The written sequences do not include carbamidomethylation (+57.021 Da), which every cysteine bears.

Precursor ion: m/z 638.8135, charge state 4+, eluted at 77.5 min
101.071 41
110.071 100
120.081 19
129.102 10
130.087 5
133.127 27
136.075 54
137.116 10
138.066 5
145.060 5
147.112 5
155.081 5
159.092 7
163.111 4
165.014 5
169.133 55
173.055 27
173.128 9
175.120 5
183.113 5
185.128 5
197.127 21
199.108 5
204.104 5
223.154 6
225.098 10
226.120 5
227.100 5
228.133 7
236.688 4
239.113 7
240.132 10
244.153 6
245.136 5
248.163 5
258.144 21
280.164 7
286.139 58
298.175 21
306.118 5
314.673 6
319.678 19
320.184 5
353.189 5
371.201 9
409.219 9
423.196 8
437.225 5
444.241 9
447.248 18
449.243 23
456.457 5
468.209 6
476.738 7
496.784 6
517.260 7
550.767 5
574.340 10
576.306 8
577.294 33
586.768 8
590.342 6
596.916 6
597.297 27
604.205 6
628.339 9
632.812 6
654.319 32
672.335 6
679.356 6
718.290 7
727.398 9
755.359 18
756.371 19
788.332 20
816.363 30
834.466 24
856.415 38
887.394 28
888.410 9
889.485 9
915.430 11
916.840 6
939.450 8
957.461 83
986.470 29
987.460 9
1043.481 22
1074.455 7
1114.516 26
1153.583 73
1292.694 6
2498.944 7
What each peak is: {"101.07": "imm. Q", "110.07": "imm. H", "129.10": "y1-H2O+", "130.09": "y1-NH3+", "136.08": "imm. Y", "145.06": "a2+", "147.11": "y1+", "155.08": "int. GP", "169.13": "int. PV-CO", "173.06": "b2+", "185.13": "int. LA", "197.13": "int. PV", "199.11": "int. PE-CO", "225.10": "int. HS", "226.12": "int. QP", "227.10": "int. PE", "228.13": "int. QV", "258.14": "a3+", "280.16": "int. PVT-H2O", "286.14": "b3+", "298.18": "int. PVT", "353.19": "y3-H2O+", "371.20": "y3+", "577.29": "y11++", "586.77": "b11++", "597.30": "y5+", "632.81": "y12-NH3++", "654.32": "y6+", "755.36": "y7+", "756.37": "y21+++", "856.42": "y8+", "939.45": "y9-H2O+", "957.46": "y9+", "1153.58": "y11+"}
Candidate peptides: {"DGLASYNHSQVVQPVTTTGPEHSK": "90%"}
Theoretical neutral mass: 2551.2303 Da | Precursor mass error: -2.1 ppm | Protein match: Aryl hydrocarbon receptor nuclear translocator (ARNT, P27540) | Organism: Homo sapiens | Residues whose order the peaks leave open: D1-G2, A4-V11, V12-Q13, P14-V15, P20-E21, H22-S23

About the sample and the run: Sample origin: Homo sapiens. The sample: material: cultured cells; method: SILAC triplex (light, medium, heavy), Q Exactive HCD DDA; mixed cell types: embryonic stem cells, embryonic stem cell-derived MSC, bone marrow-derived MSC; extract: nuclear protein fraction; fraction: 7. The peptides result from digestion with trypsin. Fragmented by HCD.